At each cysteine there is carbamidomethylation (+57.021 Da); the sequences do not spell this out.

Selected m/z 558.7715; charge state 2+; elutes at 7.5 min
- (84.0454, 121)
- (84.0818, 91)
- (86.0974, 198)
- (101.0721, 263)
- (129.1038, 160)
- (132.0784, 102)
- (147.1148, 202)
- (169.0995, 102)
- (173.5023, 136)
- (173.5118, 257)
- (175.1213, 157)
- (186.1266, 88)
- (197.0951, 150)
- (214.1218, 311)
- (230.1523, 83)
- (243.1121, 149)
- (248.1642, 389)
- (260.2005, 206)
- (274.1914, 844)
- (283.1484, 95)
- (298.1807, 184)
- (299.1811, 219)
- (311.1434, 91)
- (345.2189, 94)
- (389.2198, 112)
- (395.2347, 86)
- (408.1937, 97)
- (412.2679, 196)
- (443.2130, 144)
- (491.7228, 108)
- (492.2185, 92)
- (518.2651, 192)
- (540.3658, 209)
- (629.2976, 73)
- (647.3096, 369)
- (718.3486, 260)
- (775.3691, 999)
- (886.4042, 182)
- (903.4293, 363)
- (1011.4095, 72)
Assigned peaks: 175.12 [y1+], 274.19 [y2+], 389.22 [y3+], 518.27 [y4+], 647.31 [y5+], 718.35 [y6+], 775.37 [y7+], 903.43 [y8+], 214.12 [b2+], 629.30 [y5-H2O+], 886.40 [y8-NH3+], 443.21 [y8-H2O++], 197.10 [b2-NH3+], 186.13 [a2+], 243.11 [int. NQ], 84.05 [imm. E-H2O], 101.07 [imm. Q]
Peptide call: VNQGAEEDVR
Certainty: almost certain
Monoisotopic mass: 1115.5207 Da; Matched intensity: 58%; Backbone bonds with an ion: 8 of 9; From protein: Phospho-2-dehydro-3-deoxyheptonate aldolase, tyrosine-inhibited (ARO4, P32449); Protein's organism: Saccharomyces cerevisiae; Observed mass: 1115.528 Da

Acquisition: In terms of species, the sample is from Saccharomyces cerevisiae. The sample: method: nano C18 LC, Orbitrap Fusion DDA, label-free. The enzyme used for digestion was trypsin. MS/MS fragmentation: HCD.